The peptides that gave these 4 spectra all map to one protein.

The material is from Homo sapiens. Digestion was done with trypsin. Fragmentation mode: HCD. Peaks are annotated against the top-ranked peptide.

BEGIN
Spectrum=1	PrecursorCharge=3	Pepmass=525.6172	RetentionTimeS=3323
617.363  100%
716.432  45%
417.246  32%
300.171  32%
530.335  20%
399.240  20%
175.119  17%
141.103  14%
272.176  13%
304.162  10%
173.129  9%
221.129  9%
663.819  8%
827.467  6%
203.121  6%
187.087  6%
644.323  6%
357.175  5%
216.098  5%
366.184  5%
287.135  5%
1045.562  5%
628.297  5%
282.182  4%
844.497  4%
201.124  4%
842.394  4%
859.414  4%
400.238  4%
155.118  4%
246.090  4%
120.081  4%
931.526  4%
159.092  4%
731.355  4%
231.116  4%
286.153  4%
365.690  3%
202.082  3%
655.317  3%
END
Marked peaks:
159.09,immonium W
173.13,internal SL-CO
175.12,y1
201.12,internal SL
202.08,internal NS
203.12,internal VM-CO
216.10,internal SQ
231.12,internal VM
246.09,internal MN
272.18,a2
286.15,y2-H2O
287.14,y2-NH3
300.17,b2
304.16,y2
399.24,b3
417.25,y3
530.34,y4
617.36,y5
644.32,b5
716.43,y6
731.36,b6
827.47,y7-NH3
842.39,b7-NH3
844.50,y7
859.41,b7
931.53,y8
1045.56,y9
Rank 1: LWVMNSQVSLIER
Est. probability: 0.99

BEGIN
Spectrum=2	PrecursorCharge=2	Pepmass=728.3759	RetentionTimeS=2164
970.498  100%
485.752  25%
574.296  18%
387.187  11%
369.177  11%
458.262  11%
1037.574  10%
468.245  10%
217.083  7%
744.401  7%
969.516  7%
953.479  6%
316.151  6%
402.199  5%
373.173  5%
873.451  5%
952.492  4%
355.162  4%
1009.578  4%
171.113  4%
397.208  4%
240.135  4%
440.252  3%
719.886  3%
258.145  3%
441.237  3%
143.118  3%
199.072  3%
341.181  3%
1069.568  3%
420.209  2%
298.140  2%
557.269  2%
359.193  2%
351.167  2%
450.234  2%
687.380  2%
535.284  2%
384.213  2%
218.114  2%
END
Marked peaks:
143.12,a2
171.11,b2
199.07,internal SE-H2O
217.08,internal SE
240.14,b3-H2O
258.15,b3
298.14,internal SEV-H2O
316.15,internal SEV
359.19,a4
369.18,b4-H2O
387.19,b4
397.21,internal PQ(+0.98)GI
468.25,b5-H2O
485.75,y9(2+)
535.28,y10(2+)
557.27,y5-NH3
574.30,y5
687.38,y6
744.40,y7
873.45,y8
952.49,y9-H2O
953.48,y9-NH3
970.50,y9
1069.57,y10
Rank 1: GLSEVPQ(+0.98)GIPSNTR
Est. probability: 0.99

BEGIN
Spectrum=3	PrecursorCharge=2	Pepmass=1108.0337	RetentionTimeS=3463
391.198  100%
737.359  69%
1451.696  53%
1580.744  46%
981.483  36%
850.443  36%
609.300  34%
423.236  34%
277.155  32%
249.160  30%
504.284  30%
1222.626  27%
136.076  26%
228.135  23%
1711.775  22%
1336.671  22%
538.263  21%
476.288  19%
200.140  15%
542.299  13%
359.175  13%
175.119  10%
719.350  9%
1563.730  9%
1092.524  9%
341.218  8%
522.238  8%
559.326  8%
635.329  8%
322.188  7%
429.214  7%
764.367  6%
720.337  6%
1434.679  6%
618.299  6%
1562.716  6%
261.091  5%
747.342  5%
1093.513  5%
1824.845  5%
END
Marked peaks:
136.08,immonium Y
175.12,y1
200.14,internal LN-CO
228.14,internal LN
249.16,a2
261.09,internal ME
277.16,b2
322.19,y2
341.22,internal LNL
359.18,internal NLM
391.20,b3
423.24,y3
476.29,a4
504.28,b4
538.26,y4
609.30,y5
618.30,b5-NH3
635.33,b5
719.35,y6-H2O
720.34,y6-NH3
737.36,y6
747.34,b6-NH3
764.37,b6
850.44,y7
981.48,y8
1092.52,y9-NH3
1222.63,y10
1336.67,y11
1434.68,y12-NH3
1451.70,y12
1562.72,y13-H2O
1563.73,y13-H2O isotope
1580.74,y13
1711.78,y14
Rank 1: YLNLMEN(+0.98)NIQMIQADTFR
Est. probability: 0.95

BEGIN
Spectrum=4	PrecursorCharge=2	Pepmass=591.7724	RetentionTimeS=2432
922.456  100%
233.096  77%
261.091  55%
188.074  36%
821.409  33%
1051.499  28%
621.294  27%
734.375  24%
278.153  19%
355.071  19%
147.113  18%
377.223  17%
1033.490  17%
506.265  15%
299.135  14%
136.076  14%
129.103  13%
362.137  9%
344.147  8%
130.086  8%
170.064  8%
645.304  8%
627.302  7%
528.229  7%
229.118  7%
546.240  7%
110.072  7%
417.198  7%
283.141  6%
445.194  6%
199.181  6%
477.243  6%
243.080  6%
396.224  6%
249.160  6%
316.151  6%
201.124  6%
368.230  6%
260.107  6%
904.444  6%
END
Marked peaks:
129.10,y1-H2O
130.09,y1-NH3
147.11,y1
201.12,internal SL
229.12,internal LD
233.10,a2
243.08,b2-H2O
261.09,b2
278.15,y2
316.15,internal SLD
344.15,internal DEV
362.14,b3
377.22,y3
417.20,internal TSLD
445.19,internal SLDE
506.27,y4
621.29,y5
734.38,y6
821.41,y7
904.44,y8-H2O
922.46,y8
1033.49,y9-H2O
1051.50,y9
Rank 1: MQ(+0.98)TSLDEVMK
Est. probability: 0.99

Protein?
Leucine-rich repeat-containing protein 4 (LRRC4, Q9HBW1).

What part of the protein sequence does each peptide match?
GLSEVPQGIPSNTR (65-78), YLNLMENNIQMIQADTFR (79-96), LWVMNSQVSLIER (247-259), MQTSLDEVMK (515-524).

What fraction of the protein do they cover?
A total of 55 of 653 residues (8%).